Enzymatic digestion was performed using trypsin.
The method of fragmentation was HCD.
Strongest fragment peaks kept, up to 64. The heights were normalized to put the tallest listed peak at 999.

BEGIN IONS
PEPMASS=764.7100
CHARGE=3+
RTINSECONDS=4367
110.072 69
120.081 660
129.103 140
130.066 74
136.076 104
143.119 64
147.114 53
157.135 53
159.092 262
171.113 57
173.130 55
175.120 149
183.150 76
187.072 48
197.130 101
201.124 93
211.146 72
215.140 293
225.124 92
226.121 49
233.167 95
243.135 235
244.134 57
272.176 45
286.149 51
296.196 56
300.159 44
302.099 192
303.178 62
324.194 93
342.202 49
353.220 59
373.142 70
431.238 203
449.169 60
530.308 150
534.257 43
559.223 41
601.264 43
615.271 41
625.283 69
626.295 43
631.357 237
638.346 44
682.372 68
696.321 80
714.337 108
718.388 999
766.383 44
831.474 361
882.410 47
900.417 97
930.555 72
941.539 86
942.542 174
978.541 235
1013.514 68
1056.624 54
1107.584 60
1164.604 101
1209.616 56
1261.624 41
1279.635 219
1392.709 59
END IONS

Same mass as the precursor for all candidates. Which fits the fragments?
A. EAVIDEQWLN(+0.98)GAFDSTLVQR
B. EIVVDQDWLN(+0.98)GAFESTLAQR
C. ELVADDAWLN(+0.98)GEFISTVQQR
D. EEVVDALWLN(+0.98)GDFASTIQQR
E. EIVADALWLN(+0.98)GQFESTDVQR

C, ELVADDAWLN(+0.98)GEFISTVQQR.

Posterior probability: 99%
Interpreted peaks: 175.120 y1, 303.178 y2, 431.238 y3, 530.308 y4, 631.357 y5, 718.388 y6, 831.474 y7, 978.541 y8, 1107.584 y9, 1164.604 y10, 1279.635 y11, 1392.709 y12, 243.135 b2, 342.202 b3, 714.337 b7, 900.417 b8, 286.149 y2-NH3, 1261.624 y11-H2O, 225.124 b2-H2O, 324.194 b3-H2O, 625.283 b6-H2O, 696.321 b7-H2O, 882.410 b8-H2O, 215.140 a2, 143.119 internal VA-CO, 171.113 internal VA, 173.130 internal IS-CO, 187.072 internal AD, 201.124 internal IS, 302.099 internal ADD, 449.169 internal N(+0.98)GEF, 120.081 F immonium, 159.092 W immonium